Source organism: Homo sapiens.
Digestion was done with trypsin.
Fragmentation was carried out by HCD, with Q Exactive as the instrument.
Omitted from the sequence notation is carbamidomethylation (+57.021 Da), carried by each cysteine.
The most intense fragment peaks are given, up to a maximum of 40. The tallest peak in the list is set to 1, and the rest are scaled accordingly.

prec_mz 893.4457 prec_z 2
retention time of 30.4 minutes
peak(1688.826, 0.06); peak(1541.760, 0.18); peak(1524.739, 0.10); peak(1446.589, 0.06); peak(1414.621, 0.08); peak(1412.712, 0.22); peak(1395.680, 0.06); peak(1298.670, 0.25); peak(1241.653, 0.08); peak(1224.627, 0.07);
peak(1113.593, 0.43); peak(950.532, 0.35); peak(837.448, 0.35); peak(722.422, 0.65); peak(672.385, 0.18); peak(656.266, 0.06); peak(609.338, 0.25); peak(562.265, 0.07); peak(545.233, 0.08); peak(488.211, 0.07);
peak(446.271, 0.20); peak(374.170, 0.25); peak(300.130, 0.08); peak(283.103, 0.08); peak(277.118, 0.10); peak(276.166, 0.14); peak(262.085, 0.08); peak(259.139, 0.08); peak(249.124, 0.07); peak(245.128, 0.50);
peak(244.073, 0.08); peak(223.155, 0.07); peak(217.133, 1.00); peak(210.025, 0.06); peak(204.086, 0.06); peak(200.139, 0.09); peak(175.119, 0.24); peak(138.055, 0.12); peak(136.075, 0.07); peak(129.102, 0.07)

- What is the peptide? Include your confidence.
  #1 PFENGQYLDIYGITR (99%)

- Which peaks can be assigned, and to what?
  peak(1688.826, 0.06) y14; peak(1541.760, 0.18) y13; peak(1524.739, 0.10) y13-NH3; peak(1446.589, 0.06) unassigned; peak(1414.621, 0.08) unassigned; peak(1412.712, 0.22) y12; peak(1395.680, 0.06) y12-NH3; peak(1298.670, 0.25) y11; peak(1241.653, 0.08) y10; peak(1224.627, 0.07) y10-NH3;
peak(1113.593, 0.43) y9; peak(950.532, 0.35) y8; peak(837.448, 0.35) y7; peak(722.422, 0.65) y6; peak(672.385, 0.18) unassigned; peak(656.266, 0.06) b6-NH3; peak(609.338, 0.25) y5; peak(562.265, 0.07) unassigned; peak(545.233, 0.08) b5; peak(488.211, 0.07) b4;
peak(446.271, 0.20) y4; peak(374.170, 0.25) b3; peak(300.130, 0.08) int NGQ; peak(283.103, 0.08) unassigned; peak(277.118, 0.10) int FE; peak(276.166, 0.14) y2; peak(262.085, 0.08) unassigned; peak(259.139, 0.08) y2-NH3; peak(249.124, 0.07) int FE-CO; peak(245.128, 0.50) b2;
peak(244.073, 0.08) unassigned; peak(223.155, 0.07) unassigned; peak(217.133, 1.00) a2; peak(210.025, 0.06) unassigned; peak(204.086, 0.06) unassigned; peak(200.139, 0.09) unassigned; peak(175.119, 0.24) y1; peak(138.055, 0.12) unassigned; peak(136.075, 0.07) imm Y; peak(129.102, 0.07) unassigned

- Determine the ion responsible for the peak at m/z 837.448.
  The ion y7 gives the peak at m/z 837.448; it corresponds to the last 7 residues (DIYGITR), charge 1+.